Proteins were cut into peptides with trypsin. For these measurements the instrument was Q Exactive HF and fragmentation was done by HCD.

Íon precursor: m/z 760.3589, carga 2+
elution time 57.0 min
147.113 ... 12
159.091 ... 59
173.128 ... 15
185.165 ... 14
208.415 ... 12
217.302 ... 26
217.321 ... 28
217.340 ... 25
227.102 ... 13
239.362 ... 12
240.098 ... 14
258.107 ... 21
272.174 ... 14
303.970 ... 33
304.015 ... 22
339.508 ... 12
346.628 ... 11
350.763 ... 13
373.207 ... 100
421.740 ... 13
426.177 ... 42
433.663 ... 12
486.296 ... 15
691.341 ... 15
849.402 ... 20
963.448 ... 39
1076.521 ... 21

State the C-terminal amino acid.
Residue: lysine (K).

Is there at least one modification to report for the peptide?
Yes, namely oxidation on M7.

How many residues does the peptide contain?
The peptide has 12 residues.

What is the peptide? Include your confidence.
EQWLNSM[+15.9949]EIPEK
ID confidence: almost certain

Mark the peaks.
y1 = 147.113 | y3 = 373.207 | y4 = 486.296 | y7 = 849.402 | y8 = 963.448 | y9 = 1076.521 | b2 = 258.107 | b2-H2O = 240.098 | b3-H2O = 426.177 | int. PE = 227.102 | imm. W = 159.091